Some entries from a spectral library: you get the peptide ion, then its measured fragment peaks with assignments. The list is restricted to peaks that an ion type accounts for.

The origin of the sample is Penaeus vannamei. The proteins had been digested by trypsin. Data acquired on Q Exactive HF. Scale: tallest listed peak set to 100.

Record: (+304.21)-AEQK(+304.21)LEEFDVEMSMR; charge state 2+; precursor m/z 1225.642
175.120 Th, 49 [y1]
376.248 Th, 48 [b1]
505.289 Th, 27 [b2]
524.233 Th, 43 [y4]
752.345 Th, 100 [y6]
1014.441 Th, 20 [y8]
1385.611 Th, 21 [y11]
How sure: 0.90

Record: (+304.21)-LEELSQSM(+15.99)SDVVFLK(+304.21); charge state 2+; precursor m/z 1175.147
390.298 Th, 14 [a1]
418.294 Th, 94 [b1]
451.315 Th, 100 [y1]
547.338 Th, 52 [b2]
564.401 Th, 38 [y2]
648.382 Th, 13 [a3]
676.380 Th, 74 [b3]
711.468 Th, 54 [y3]
761.467 Th, 12 [a4]
789.465 Th, 50 [b4]
810.536 Th, 18 [y4]
858.485 Th, 16 [b5-H2O]
876.499 Th, 26 [b5]
909.612 Th, 16 [y5]
986.545 Th, 14 [b6-H2O]
1004.552 Th, 32 [b6]
1073.574 Th, 10 [b7-H2O]
1091.592 Th, 14 [b7]
1143.145 Th, 51 [prec-CH4SO^2]
1440.684 Th, 13 [b10]
1574.820 Th, 12 [b12-CH4SO]
How sure: 0.99

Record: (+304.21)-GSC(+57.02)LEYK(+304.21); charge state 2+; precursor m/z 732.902
136.075 Th, 27 [imm Y]
305.209 Th, 54 [intact tag]
362.231 Th, 52 [b1]
449.264 Th, 23 [b2]
451.314 Th, 100 [y1]
609.295 Th, 41 [b3]
614.379 Th, 41 [y2]
694.388 Th, 20 [a4]
722.378 Th, 36 [b4]
723.895 Th, 21 [prec-H2O^2]
724.393 Th, 24 [prec-NH3^2]
851.422 Th, 74 [b5]
1014.480 Th, 42 [b6]
How sure: 0.99

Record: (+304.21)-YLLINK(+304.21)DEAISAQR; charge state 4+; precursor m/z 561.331
136.076 Th, 68 [imm Y]
175.119 Th, 76 [y1]
468.274 Th, 89 [b1]
581.360 Th, 100 [b2]
645.370 Th, 41 [y6]
694.443 Th, 65 [b3]
718.394 Th, 38 [y10^2]
How sure: 0.99

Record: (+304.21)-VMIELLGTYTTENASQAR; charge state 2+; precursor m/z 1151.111
175.119 Th, 18 [y1]
305.210 Th, 23 [intact tag]
376.284 Th, 17 [a1]
404.278 Th, 100 [b1]
461.245 Th, 5 [y4]
507.322 Th, 11 [a2]
535.318 Th, 51 [b2]
620.405 Th, 8 [a3]
646.325 Th, 12 [y6]
648.406 Th, 19 [b3]
777.447 Th, 40 [b4]
876.411 Th, 5 [y8]
890.530 Th, 21 [b5]
977.449 Th, 6 [y9]
1003.608 Th, 9 [b6]
1140.533 Th, 6 [y10]
1241.571 Th, 5 [y11]
1298.597 Th, 35 [y12]
1411.678 Th, 18 [y13]
1524.760 Th, 9 [y14]
1525.776 Th, 11 [y14+i]
1653.813 Th, 13 [y15]
1766.876 Th, 8 [y16]
1897.922 Th, 11 [y17]
How sure: 0.99